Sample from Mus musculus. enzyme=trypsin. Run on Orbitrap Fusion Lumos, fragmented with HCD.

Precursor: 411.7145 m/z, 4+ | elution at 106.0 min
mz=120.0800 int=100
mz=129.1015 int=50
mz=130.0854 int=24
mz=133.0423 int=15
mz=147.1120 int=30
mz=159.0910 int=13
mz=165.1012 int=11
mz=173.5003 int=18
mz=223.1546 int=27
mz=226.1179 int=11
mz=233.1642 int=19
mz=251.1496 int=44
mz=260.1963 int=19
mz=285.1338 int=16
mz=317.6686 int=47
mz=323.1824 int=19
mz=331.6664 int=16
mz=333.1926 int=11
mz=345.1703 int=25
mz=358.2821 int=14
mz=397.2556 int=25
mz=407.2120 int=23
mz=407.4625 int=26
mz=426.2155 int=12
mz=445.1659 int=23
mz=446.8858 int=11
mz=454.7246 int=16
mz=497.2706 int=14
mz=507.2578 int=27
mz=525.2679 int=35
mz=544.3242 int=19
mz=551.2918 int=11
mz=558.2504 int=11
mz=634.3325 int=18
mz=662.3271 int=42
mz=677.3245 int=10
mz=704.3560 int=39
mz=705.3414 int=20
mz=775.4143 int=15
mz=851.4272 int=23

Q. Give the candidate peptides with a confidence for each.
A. EGDKLHLFC(+57.02)FHLK, 99%

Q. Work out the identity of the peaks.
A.
imm. F 120.0800
y1-H2O 129.1015
y1-NH3 130.0854
imm. C(cam) 133.0423
y1 147.1120
LH-CO internal 223.1546
LH internal 251.1496
y2 260.1963
FH internal 285.1338
b6-H2O++ 331.6664
y3 397.2556
parent-H2O++++ 407.2120
parent-NH3++++ 407.4625
y6++ 426.2155
C(+57.02)FH internal 445.1659
b5-H2O 525.2679
y4 544.3242
y8++ 551.2918
HLFC(+57.02) internal 558.2504
b6-H2O 662.3271
y5 704.3560
b7-H2O 775.4143
y6 851.4272